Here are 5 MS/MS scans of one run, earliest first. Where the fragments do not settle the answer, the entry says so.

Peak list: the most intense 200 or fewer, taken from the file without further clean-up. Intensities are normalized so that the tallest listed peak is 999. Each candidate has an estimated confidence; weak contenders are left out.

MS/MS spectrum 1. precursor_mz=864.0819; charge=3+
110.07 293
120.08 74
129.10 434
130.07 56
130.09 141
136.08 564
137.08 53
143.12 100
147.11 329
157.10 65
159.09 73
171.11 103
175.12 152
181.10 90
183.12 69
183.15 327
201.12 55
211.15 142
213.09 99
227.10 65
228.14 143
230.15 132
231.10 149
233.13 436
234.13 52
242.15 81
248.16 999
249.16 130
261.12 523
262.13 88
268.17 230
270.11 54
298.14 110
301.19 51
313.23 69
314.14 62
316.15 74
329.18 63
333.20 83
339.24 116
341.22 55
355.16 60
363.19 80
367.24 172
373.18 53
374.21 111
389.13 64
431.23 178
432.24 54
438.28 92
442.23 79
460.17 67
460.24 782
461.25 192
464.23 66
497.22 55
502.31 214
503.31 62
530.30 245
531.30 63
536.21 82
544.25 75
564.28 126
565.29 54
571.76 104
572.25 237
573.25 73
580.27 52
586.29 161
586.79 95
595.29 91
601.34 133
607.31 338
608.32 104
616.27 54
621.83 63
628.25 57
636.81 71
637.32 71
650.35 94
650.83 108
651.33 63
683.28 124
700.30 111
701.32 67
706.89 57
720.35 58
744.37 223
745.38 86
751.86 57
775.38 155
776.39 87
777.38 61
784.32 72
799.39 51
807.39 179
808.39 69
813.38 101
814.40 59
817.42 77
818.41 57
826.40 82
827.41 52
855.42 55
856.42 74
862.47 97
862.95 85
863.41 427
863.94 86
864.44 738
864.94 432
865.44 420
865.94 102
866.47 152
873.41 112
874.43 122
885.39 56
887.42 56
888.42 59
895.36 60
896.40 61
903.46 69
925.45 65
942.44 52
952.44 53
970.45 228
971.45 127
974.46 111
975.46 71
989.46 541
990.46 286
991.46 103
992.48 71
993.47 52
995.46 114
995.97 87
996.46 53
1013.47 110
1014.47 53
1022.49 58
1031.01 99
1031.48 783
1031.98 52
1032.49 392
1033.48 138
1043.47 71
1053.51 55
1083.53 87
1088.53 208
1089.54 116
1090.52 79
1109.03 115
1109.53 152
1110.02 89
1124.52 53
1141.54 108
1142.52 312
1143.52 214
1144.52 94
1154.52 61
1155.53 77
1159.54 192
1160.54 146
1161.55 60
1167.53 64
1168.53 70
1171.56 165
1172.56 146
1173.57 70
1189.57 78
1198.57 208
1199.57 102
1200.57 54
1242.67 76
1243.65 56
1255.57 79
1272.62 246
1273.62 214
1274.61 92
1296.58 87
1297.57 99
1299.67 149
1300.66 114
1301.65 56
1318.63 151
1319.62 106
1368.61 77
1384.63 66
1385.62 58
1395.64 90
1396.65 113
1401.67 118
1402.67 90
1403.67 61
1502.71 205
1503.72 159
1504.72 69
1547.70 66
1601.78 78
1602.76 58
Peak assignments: 147.11 is y1 | 248.16 is y2 | 363.19 is y3 | 460.24 is y4 | 607.31 is y5 | 744.37 is y6 | 873.41 is y7 | 974.46 is y8 | 1031.48 is y9 | 1159.54 is y10 | 580.27 is y10^2 | 1272.62 is y11 | 636.81 is y11^2 | 1401.67 is y12 | 1502.71 is y13 | 751.86 is y13^2 | 1601.78 is y14 | 887.42 is y16^2 | 995.46 is y18^2 | 1109.03 is y21^2 | 777.38 is y22^3 | 261.12 is b2 | 374.21 is b3 | 431.23 is b4 | 530.30 is b5 | 601.34 is b6 | 817.42 is b8 | 874.43 is b9 | 989.46 is b10 | 1088.53 is b11 | 1189.57 is b12 | 1318.63 is b13 | 129.10 is y1-H2O | 130.09 is y1-NH3 | 230.15 is y2-H2O | 442.23 is y4-H2O | 1013.47 is y9-H2O | 1141.54 is y10-H2O | 1142.52 is y10-NH3 | 571.76 is y10-NH3^2 | 1384.63 is y12-NH3 | 799.39 is b8-H2O | 856.42 is b9-H2O | 1171.56 is b12-H2O | 233.13 is a2 | 502.31 is a5 | 143.12 is int(IG-CO) | 157.10 is int(GV) | 171.11 is int(IG) | 201.12 is int(VT) | 213.09 is int(PD) | 228.14 is int(GVA) | 231.10 is int(TE) | 242.15 is int(LQ) | 314.14 is int(PDT) | 341.22 is int(IGVA) | 373.18 is int(GDVT) | 389.13 is int(SEGD) | 497.22 is int(HFPD) | 110.07 is Imm-H | 120.08 is Imm-F | 136.08 is Imm-Y | 137.08 is Imm-Y iso1 | 234.13 is a2 iso1 | 249.16 is y2 iso1 | 262.13 is b2 iso1 | 432.24 is b4 iso1 | 461.25 is y4 iso1 | 503.31 is a5 iso1 | 531.30 is b5 iso1 | 608.32 is y5 iso1 | 745.38 is y6 iso1 | 818.41 is b8 iso1 | 975.46 is y8 iso1 | 990.46 is b10 iso1 | 991.46 is b10 iso2 | 995.97 is y18^2 iso1 | 1014.47 is y9-H2O iso1 | 1032.49 is y9 iso1 | 1089.54 is b11 iso1 | 1109.53 is y21^2 iso1 | 1143.52 is y10-NH3 iso1 | 1144.52 is y10-NH3 iso2 | 1160.54 is y10 iso1 | 1161.55 is y10 iso2 | 1172.56 is b12-H2O iso1 | 1173.57 is b12-H2O iso2 | 1273.62 is y11 iso1 | 1274.61 is y11 iso2 | 1319.62 is b13 iso1 | 1385.62 is y12-NH3 iso1 | 1402.67 is y12 iso1 | 1403.67 is y12 iso2 | 1503.72 is y13 iso1 | 1504.72 is y13 iso2
Best match: PYIGVASEGDVTELQGTEHFPDTK
Reliability: tentative
Other possibilities: YPIGVASEGDVTELQGTEHFPDTK (speculative)

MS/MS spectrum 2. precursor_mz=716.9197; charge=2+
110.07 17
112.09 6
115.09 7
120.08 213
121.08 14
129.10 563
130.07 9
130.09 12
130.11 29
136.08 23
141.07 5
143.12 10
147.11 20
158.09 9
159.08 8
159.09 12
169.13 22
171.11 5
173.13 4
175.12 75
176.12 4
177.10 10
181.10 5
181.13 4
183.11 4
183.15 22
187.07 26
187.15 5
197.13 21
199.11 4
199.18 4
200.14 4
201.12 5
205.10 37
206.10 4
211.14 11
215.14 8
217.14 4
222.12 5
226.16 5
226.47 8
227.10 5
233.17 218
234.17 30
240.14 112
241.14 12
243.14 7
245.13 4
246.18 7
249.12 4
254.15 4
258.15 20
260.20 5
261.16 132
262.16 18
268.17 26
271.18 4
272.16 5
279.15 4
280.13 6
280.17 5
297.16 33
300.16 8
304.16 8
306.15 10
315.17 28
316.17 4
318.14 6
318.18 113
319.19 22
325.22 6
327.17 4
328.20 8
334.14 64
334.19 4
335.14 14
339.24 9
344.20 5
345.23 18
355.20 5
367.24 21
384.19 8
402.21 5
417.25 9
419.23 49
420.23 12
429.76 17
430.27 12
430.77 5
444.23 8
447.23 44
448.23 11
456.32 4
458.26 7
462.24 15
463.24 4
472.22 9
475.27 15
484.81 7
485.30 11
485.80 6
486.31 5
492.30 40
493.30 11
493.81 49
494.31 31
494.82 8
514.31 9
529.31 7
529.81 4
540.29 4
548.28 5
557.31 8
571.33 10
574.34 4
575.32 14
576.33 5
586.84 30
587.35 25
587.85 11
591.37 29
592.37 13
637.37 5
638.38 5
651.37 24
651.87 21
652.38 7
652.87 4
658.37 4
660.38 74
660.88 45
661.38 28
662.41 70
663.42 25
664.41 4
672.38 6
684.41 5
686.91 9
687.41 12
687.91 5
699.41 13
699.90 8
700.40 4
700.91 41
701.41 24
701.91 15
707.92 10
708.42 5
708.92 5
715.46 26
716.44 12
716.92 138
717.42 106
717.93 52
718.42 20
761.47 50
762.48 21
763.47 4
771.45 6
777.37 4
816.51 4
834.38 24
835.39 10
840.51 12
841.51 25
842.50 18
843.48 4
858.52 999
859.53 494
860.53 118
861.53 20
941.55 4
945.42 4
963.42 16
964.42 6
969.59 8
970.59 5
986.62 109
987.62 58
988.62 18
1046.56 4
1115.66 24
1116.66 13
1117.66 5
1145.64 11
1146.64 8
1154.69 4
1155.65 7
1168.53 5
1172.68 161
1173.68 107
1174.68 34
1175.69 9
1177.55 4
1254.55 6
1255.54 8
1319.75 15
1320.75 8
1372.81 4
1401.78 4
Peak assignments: 175.12 is y1 | 345.23 is y3 | 492.30 is y4 | 591.37 is y5 | 761.47 is y7 | 858.52 is y8 | 429.76 is y8^2 | 986.62 is y9 | 493.81 is y9^2 | 1115.66 is y10 | 1172.68 is y11 | 586.84 is y11^2 | 1319.75 is y12 | 660.38 is y12^2 | 261.16 is b2 | 318.18 is b3 | 447.23 is b4 | 575.32 is b5 | 672.38 is b6 | 771.45 is b7 | 941.55 is b9 | 1145.64 is b11 | 158.09 is y1-NH3 | 271.18 is y2-NH3 | 328.20 is y3-NH3 | 475.27 is y4-NH3 | 574.34 is y5-NH3 | 969.59 is y9-NH3 | 485.30 is y9-NH3^2 | 1155.65 is y11-NH3 | 651.37 is y12-H2O^2 | 557.31 is b5-H2O | 233.17 is a2 | 419.23 is a4 | 707.92 is p-H2O^2 | 716.92 is p^2 | 143.12 is int(VA-CO) | 159.08 is int(GE-CO) | 169.13 is int(PV-CO) | 171.11 is int(VA) | 177.10 is int(FG-CO) | 187.07 is int(GE) | 197.13 is int(PV) | 205.10 is int(FG) | 226.16 is int(KP) | 240.14 is int(EK-H2O) | 258.15 is int(EK) | 268.17 is int(PVA) | 297.16 is int(GEK-H2O) | 304.16 is int(VFG) | 315.17 is int(GEK) | 325.22 is int(KPV) | 334.14 is int(FGE) | 355.20 is int(EKP) | 367.24 is int(PVAV) | 417.25 is int(VAVF) | 462.24 is int(FGEK) | 514.31 is int(PVAVF) | 571.33 is int(PVAVFG) | 112.09 is Imm-R-NH3 | 120.08 is Imm-F | 121.08 is Imm-F iso1 | 176.12 is y1 iso1 | 206.10 is int(FG) iso1 | 234.17 is a2 iso1 | 241.14 is int(EK-H2O) iso1 | 262.16 is b2 iso1 | 316.17 is int(GEK) iso1 | 319.19 is b3 iso1 | 335.14 is int(FGE) iso1 | 420.23 is a4 iso1 | 430.27 is y8^2 iso1 | 430.77 is y8^2 iso2 | 448.23 is b4 iso1 | 463.24 is int(FGEK) iso1 | 485.80 is y9-NH3^2 iso1 | 486.31 is y9-NH3^2 iso2 | 493.30 is y4 iso1 | 494.31 is y9^2 iso1 | 494.82 is y9^2 iso2 | 576.33 is b5 iso1 | 587.35 is y11^2 iso1 | 587.85 is y11^2 iso2 | 592.37 is y5 iso1 | 651.87 is y12-H2O^2 iso1 | 652.38 is y12-H2O^2 iso2 | 660.88 is y12^2 iso1 | 661.38 is y12^2 iso2 | 708.42 is p-H2O^2 iso1 | 708.92 is p-H2O^2 iso2 | 717.42 is p^2 iso1 | 717.93 is p^2 iso2 | 718.42 is p^2 iso3 | 762.48 is y7 iso1 | 763.47 is y7 iso2 | 859.53 is y8 iso1 | 860.53 is y8 iso2 | 861.53 is y8 iso3 | 987.62 is y9 iso1 | 988.62 is y9 iso2 | 1116.66 is y10 iso1 | 1117.66 is y10 iso2 | 1173.68 is y11 iso1 | 1174.68 is y11 iso2 | 1175.69 is y11 iso3 | 1320.75 is y12 iso1
Best match: LFGEKPVAVFGIR
Reliability: firm
Other possibilities: none in contention
Error: +0.7 ppm
Bonds covered: 12 of 12
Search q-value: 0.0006

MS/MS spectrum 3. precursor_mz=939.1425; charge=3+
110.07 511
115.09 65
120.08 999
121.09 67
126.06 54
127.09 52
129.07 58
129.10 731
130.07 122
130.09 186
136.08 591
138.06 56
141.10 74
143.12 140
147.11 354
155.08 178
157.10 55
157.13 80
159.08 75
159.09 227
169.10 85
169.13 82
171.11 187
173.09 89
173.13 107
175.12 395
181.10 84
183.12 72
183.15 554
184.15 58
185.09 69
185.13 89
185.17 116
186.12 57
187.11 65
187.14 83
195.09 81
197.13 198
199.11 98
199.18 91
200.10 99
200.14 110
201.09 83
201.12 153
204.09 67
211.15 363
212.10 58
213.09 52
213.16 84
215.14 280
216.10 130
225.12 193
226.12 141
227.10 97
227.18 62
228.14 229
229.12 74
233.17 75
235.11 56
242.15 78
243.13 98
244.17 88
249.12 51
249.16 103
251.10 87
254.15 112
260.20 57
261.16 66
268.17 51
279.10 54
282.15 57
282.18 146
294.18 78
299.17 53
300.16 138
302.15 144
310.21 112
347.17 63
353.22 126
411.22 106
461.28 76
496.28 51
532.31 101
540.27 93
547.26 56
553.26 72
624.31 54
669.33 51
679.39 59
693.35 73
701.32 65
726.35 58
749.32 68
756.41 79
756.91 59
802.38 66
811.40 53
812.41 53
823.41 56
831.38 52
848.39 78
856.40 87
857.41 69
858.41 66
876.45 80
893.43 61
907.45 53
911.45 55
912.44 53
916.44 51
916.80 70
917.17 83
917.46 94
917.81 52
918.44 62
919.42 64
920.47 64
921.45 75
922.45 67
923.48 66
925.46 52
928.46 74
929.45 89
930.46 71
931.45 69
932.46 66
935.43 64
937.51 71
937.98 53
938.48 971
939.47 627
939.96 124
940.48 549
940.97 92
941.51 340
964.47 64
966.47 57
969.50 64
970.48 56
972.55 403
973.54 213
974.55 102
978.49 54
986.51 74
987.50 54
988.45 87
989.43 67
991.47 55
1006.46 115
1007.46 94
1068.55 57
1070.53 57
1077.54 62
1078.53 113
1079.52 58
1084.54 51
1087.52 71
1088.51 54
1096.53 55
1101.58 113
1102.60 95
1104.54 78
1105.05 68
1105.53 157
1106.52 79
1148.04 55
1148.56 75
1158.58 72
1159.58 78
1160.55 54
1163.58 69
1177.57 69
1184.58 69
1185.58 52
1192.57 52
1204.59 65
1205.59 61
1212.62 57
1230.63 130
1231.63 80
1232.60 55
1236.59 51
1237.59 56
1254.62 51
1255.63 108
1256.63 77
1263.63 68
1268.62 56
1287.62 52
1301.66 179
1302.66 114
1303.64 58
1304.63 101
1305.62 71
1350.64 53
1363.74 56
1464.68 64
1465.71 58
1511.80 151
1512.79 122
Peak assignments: 147.11 is y1 | 260.20 is y2 | 461.28 is y4 | 532.31 is y5 | 972.55 is y9 | 1101.58 is y10 | 1230.63 is y11 | 1301.66 is y12 | 1511.80 is y14 | 756.41 is y14^2 | 547.26 is b5 | 749.32 is b7 | 848.39 is b8 | 1006.46 is b10 | 1105.53 is b11 | 1304.63 is b13 | 129.10 is y1-H2O | 130.09 is y1-NH3 | 1212.62 is y11-H2O | 988.45 is b10-H2O | 989.43 is b10-NH3 | 1087.52 is b11-H2O | 235.11 is a2 | 1077.54 is a11 | 242.15 is int(AVA) | 282.18 is int(PLA) | 299.17 is int(VAQ) | 411.22 is int(PLAE) | 540.27 is int(PLAEE) | 120.08 is Imm-F | 121.09 is Imm-F iso1 | 756.91 is y14^2 iso1 | 973.54 is y9 iso1 | 974.55 is y9 iso2 | 1007.46 is b10 iso1 | 1088.51 is b11-H2O iso1 | 1106.52 is b11 iso1 | 1231.63 is y11 iso1 | 1302.66 is y12 iso1 | 1305.62 is b13 iso1 | 1512.79 is y14 iso1
Best match: FN[Deamidated]GNISDVSAVAQPLAEEPTEIASNIK
Reliability: fair
Other possibilities: FNGN[Deamidated]ISDVSAVAQPLAEEPTEIASNIK (speculative)

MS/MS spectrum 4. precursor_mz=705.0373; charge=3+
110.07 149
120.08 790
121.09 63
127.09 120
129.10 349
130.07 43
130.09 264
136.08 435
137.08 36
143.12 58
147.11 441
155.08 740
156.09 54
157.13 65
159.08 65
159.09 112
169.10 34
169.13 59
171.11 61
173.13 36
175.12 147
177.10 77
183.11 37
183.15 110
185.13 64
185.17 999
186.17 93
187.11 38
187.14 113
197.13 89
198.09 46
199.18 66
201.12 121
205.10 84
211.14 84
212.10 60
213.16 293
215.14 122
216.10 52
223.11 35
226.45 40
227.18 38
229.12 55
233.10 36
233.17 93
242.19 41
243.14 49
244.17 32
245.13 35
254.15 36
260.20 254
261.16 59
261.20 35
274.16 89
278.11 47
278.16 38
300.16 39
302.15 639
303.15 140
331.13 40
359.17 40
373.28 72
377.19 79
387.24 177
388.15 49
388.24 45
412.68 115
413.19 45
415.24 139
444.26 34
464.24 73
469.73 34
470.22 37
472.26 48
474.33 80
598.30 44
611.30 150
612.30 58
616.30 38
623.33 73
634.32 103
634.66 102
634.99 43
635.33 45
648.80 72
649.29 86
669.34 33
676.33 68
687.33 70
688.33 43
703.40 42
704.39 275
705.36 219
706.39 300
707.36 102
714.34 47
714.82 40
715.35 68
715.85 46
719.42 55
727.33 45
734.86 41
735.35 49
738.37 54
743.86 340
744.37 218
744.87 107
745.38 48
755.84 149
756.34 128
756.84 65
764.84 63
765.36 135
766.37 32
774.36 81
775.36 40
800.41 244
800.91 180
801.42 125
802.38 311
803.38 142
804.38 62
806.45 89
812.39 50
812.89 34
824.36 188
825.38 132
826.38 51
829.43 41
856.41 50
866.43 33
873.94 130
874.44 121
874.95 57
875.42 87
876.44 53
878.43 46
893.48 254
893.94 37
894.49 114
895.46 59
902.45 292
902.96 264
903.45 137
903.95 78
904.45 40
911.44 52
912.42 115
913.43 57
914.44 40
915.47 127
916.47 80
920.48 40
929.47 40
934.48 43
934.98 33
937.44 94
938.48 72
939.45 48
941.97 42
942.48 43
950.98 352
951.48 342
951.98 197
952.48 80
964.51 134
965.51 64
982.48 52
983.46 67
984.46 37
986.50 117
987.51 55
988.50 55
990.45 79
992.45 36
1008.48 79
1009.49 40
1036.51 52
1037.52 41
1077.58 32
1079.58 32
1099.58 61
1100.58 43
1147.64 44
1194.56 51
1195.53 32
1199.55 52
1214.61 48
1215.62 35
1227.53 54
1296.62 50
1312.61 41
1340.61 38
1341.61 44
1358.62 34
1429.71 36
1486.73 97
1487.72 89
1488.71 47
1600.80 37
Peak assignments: 147.11 is y1 | 260.20 is y2 | 373.28 is y3 | 187.14 is y3^2 | 474.33 is y4 | 719.42 is y6 | 806.45 is y7 | 893.48 is y8 | 964.51 is y9 | 1214.61 is y11 | 1429.71 is y14 | 715.35 is y14^2 | 1486.73 is y15 | 743.86 is y15^2 | 800.41 is y16^2 | 873.94 is y17^2 | 902.45 is y18^2 | 950.98 is y19^2 | 213.16 is b2 | 1036.51 is b11 | 129.10 is y1-H2O | 130.09 is y1-NH3 | 242.19 is y2-H2O | 634.32 is y12-H2O^2 | 734.86 is y15-H2O^2 | 735.35 is y15-NH3^2 | 893.94 is y18-NH3^2 | 941.97 is y19-H2O^2 | 185.17 is a2 | 127.09 is int(PG-CO) | 143.12 is int(LG-CO) | 155.08 is int(PG) | 157.13 is int(LA-CO) | 159.08 is int(SA) | 171.11 is int(LG) | 177.10 is int(GF-CO) | 183.15 is int(LP-CO) | 185.13 is int(LA) | 197.13 is int(TL-H2O) | 198.09 is int(GSA-H2O) | 199.18 is int(LL-CO) | 205.10 is int(GF) | 211.14 is int(LP) | 215.14 is int(TL) | 216.10 is int(GSA) | 227.18 is int(LL) | 233.10 is int(MT) | 233.17 is int(FL-CO) | 261.16 is int(FL) | 302.15 is int(PGF) | 415.24 is int(LPGF) | 472.26 is int(PGFLG) | 120.08 is Imm-F | 121.09 is Imm-F iso1 | 156.09 is int(PG) iso1 | 186.17 is a2 iso1 | 261.20 is y2 iso1 | 303.15 is int(PGF) iso1 | 715.85 is y14^2 iso1 | 744.37 is y15^2 iso1 | 744.87 is y15^2 iso2 | 745.38 is y15^2 iso3 | 800.91 is y16^2 iso1 | 801.42 is y16^2 iso2 | 874.44 is y17^2 iso1 | 874.95 is y17^2 iso2 | 894.49 is y8 iso1 | 902.96 is y18^2 iso1 | 903.45 is y18^2 iso2 | 903.95 is y18^2 iso3 | 942.48 is y19-H2O^2 iso1 | 951.48 is y19^2 iso1 | 951.98 is y19^2 iso2 | 952.48 is y19^2 iso3 | 965.51 is y9 iso1 | 1037.52 is b11 iso1 | 1215.62 is y11 iso1
Best match: VLPGFLGGSADLASSNMTLLK with a sodium ion in place of a proton (+21.982 Da) (unlocalised)
Reliability: fair
Other possibilities: VIPGFLGGSADLASSNMTLLK with a sodium ion in place of a proton (+21.982 Da) (unlocalised) (speculative)

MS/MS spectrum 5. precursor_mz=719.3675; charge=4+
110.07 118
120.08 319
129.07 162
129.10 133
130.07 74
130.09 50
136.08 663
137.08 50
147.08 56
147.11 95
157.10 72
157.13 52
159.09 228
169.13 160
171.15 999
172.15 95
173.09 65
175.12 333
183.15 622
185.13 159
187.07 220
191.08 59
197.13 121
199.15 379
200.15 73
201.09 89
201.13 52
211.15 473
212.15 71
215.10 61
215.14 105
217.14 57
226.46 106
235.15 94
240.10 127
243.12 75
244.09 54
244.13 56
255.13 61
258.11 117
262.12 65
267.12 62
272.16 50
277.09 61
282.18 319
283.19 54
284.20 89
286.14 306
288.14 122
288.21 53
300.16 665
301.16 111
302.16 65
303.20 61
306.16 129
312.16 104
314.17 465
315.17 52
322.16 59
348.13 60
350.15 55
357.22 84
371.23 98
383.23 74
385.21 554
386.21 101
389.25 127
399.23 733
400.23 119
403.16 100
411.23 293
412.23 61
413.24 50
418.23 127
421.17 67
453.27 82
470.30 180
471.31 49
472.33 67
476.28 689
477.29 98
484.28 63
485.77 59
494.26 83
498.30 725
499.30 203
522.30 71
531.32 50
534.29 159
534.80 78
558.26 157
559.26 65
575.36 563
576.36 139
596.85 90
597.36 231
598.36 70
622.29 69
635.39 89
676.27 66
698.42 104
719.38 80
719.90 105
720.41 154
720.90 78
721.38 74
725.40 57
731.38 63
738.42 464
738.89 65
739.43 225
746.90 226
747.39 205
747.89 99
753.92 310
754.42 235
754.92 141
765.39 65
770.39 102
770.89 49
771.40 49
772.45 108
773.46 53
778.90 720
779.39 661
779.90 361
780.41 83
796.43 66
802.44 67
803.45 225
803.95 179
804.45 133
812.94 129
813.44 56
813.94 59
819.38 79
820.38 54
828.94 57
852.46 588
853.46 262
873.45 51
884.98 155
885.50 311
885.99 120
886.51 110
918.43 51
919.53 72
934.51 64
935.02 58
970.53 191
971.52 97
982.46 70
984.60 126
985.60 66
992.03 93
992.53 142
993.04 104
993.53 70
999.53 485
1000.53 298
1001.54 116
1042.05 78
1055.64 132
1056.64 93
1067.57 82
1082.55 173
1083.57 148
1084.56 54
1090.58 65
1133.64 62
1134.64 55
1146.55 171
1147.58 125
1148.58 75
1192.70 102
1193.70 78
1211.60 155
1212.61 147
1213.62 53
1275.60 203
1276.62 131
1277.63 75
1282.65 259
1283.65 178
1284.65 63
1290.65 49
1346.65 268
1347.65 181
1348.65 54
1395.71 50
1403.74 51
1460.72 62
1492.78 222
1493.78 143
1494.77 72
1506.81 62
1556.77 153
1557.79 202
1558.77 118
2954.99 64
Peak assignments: 175.12 is y1 | 522.30 is y4 | 635.39 is y5 | 772.45 is y6 | 984.60 is y8 | 1055.64 is y9 | 1192.70 is y10 | 596.85 is y10^2 | 725.40 is y13^2 | 1506.81 is y14 | 753.92 is y14^2 | 803.45 is y15^2 | 884.98 is y16^2 | 934.51 is y17^2 | 992.03 is y18^2 | 258.11 is b2 | 421.17 is b3 | 240.10 is b2-H2O | 403.16 is b3-H2O | 676.27 is b5-H2O | 110.07 is Imm-H | 136.08 is Imm-Y | 159.09 is Imm-W | 137.08 is Imm-Y iso1 | 754.42 is y14^2 iso1 | 754.92 is y14^2 iso2 | 803.95 is y15^2 iso1 | 804.45 is y15^2 iso2 | 935.02 is y17^2 iso1 | 985.60 is y8 iso1 | 1056.64 is y9 iso1 | 1193.70 is y10 iso1
Best match: EQYWSPVDVYVGGAEHAVLHLLYAR at M+2
Reliability: firm
Other possibilities: none in contention
Bonds covered: 15 of 24
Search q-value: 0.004

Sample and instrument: The digesting enzyme was trypsin. These are HCD spectra.